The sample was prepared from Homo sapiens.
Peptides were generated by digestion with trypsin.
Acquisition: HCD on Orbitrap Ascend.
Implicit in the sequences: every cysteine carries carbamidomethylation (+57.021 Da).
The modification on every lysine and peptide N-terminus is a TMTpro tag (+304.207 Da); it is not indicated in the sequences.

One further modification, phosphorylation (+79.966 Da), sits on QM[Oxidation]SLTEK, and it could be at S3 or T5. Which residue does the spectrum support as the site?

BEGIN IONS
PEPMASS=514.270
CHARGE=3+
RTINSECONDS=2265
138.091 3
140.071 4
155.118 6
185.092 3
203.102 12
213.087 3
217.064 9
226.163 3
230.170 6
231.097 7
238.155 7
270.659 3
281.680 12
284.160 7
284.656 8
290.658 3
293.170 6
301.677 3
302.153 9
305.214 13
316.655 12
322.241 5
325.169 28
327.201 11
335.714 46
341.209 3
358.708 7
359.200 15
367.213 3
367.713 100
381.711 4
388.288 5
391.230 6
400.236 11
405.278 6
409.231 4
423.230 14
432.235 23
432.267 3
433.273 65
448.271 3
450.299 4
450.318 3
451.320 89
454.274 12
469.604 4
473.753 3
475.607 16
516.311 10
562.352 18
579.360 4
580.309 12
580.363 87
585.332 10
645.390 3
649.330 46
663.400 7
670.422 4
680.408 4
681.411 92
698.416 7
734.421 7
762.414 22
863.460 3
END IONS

S3 accounts for y3^2 at 341.209 and y3 at 681.411, which T5 cannot do. The modification is placed on S3, which gives QM[Oxidation]S[Phospho]LTEK.

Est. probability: 99%
Ion assignments: 681.41 (y3), 451.32 (y1), 580.36 (y2), 433.27 (b1), 649.33 (b3-98), 762.41 (b4-98), 562.35 (y2-18), 305.21 (intact tag), 203.10 (internal TE-28), 281.68 (y2-18^2), 580.31 (b2), 516.31 (b2-64), 231.10 (internal TE), 663.40 (y3-18), 405.28 (a1), 226.16 (y1^2), 341.21 (y3^2), 432.27 (y5-98^2), 213.09 (internal TE-18), 863.46 (b5-98)